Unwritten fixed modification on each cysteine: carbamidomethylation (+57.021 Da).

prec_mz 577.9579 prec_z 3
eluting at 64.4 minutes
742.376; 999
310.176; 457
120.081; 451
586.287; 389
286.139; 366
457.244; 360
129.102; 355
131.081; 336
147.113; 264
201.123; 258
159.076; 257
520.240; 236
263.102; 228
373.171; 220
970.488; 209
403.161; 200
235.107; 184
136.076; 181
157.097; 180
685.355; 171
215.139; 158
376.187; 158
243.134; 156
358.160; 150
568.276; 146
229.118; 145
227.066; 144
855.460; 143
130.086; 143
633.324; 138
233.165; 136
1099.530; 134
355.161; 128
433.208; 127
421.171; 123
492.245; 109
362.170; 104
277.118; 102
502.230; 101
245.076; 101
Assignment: SAVDFLEDLGVEFYK
Chance of being right: 90%
Could also be: none found
Molecular formula: C81H118N16O26; Monoisotopic mass: 1730.8403 Da; Error: +6.7 ppm; Matched intensity: 95%; Cleavages seen: 12 of 14; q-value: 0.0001; Organism: Acetivibrio thermocellus; Precursor neutral mass: 1730.852 Da
Assigned peaks:
742.376; 999 [y_6]
310.176; 457 [y_2]
120.081; 451 [imm F]
586.287; 389 [y_4]
286.139; 366 [internal-AVD]
457.244; 360 [y_3]
129.102; 355 [y_1-H2O]
131.081; 336 [a_2]
147.113; 264 [y_1]
201.123; 258 [internal-DL-CO]
159.076; 257 [b_2]
520.240; 236 [b_5]
263.102; 228 [internal-DF]
373.171; 220 [b_4]
970.488; 209 [y_8]
403.161; 200 [unknown]
235.107; 184 [internal-DF-CO]
136.076; 181 [imm Y]
157.097; 180 [internal-GV]
685.355; 171 [y_5]
215.139; 158 [internal-LE-CO]
376.187; 158 [internal-DFL]
243.134; 156 [internal-LE]
358.160; 150 [internal-LED]
568.276; 146 [y_4-H2O]
229.118; 145 [internal-DL]
227.066; 144 [internal-ED-H2O]
855.460; 143 [y_7]
130.086; 143 [y_1-NH3]
633.324; 138 [b_6]
233.165; 136 [unknown]
1099.530; 134 [y_9]
355.161; 128 [b_4-H2O]
433.208; 127 [internal-AVDF]
421.171; 123 [unknown]
492.245; 109 [a_5]
362.170; 104 [internal-VDF]
277.118; 102 [internal-EF]
502.230; 101 [b_5-H2O]
245.076; 101 [internal-ED]

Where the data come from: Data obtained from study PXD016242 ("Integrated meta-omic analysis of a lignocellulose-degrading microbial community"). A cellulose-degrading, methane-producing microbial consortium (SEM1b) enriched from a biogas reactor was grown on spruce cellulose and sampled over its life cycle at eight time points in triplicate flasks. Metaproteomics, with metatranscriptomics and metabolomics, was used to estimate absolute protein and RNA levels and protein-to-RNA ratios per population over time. Protein cleavage by trypsin. Instrument: Q Exactive; fragmentation: HCD.